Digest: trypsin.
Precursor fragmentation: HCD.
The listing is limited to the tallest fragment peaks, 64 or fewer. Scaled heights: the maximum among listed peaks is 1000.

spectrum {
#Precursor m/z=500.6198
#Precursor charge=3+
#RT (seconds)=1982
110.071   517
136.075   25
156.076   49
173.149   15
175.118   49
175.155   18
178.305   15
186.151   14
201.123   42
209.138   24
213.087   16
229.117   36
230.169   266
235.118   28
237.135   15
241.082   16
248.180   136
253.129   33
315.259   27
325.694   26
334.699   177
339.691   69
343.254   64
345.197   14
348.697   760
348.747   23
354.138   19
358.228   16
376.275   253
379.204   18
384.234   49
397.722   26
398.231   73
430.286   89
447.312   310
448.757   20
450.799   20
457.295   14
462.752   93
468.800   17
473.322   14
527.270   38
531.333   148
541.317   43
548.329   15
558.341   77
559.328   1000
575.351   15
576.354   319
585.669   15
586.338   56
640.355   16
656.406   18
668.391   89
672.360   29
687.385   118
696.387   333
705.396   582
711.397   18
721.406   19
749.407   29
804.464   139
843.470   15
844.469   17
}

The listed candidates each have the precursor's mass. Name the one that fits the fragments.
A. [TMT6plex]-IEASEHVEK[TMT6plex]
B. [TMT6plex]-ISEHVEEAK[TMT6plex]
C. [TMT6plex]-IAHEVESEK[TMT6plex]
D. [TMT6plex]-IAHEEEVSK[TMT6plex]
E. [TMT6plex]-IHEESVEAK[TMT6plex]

Answer B: [TMT6plex]-ISEHVEEAK[TMT6plex]. Counting the matched b and y ions gives 2 for A, 13 for B, 3 for C, 2 for D and 6 for E.

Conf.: almost certain, 99%
Fragment ions: {"immonium H": 110.07, "internal VE-CO": 201.12, "internal HV-CO": 209.14, "internal VE": 229.12, "cleaved tag": 230.17, "internal HV": 237.14, "a(1)": 315.26, "b(4)-H2O++": 339.69, "b(1)": 343.25, "b(4)++": 348.70, "internal SEH": 354.14, "y(1)": 376.28, "b(5)++": 398.23, "b(2)": 430.29, "y(2)": 447.31, "b(6)++": 462.75, "b(7)++": 527.27, "a(3)": 531.33, "b(3)-H2O": 541.32, "y(3)-H2O": 558.34, "b(3)": 559.33, "y(3)": 576.35, "a(4)": 668.39, "y(4)-H2O": 687.39, "b(4)": 696.39, "y(4)": 705.40, "y(5)": 804.46}